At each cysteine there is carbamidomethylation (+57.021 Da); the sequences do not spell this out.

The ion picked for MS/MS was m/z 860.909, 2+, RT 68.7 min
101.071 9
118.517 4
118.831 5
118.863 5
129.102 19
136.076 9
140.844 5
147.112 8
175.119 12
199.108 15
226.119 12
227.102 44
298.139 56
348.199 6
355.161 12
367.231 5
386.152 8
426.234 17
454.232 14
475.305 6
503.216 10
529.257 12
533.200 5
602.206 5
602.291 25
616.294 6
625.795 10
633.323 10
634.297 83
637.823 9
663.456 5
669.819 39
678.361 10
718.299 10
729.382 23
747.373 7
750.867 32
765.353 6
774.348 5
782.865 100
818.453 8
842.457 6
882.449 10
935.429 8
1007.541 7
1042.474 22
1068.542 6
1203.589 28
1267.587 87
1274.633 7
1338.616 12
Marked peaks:
y1 +R 175.119
y6 678.361
y8 +GF 882.449
y9 +C 1042.474
y11 +PQ 1267.587
y11^2 634.297
y12 +A 1338.616
y12^2 669.819
y14^2 +PE 782.865
b5 454.232
y8-64 818.453
y11-64 1203.589
y11-17^2 625.795
y12-64 1274.633
y14-64^2 750.867
y14-17^2 774.348
a2 129.102
a5 426.234
internal PE-28 199.108
internal PQ 226.119
internal PE 227.102
internal PEA 298.139
internal PQC 386.152
immonium Q 101.071
Sequence: GVPEAPQCGFSAM[+15.9949]VVR
Certainty: high, 90%
PTMs: oxidation on M13
Theoretical neutral mass: 1719.8073 Da
Measured neutral mass: 1719.803 Da
Order not fixed by the main ion series: G1-V2, P3-E4, P6-Q7, G9-F10, S11-V15

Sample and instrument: Sample: Marchantia polymorpha. Sample details: run type: fraction series; material: thallus with rhizoids; pooled conditions: Tak-1, Tak-2, Mpfer-1, Mpmri-1; extract: strong cation exchange fractionation; fraction: SCX fraction 6. For digestion, trypsin was used. Fragmentation by HCD; spectra measured on Q Exactive Plus.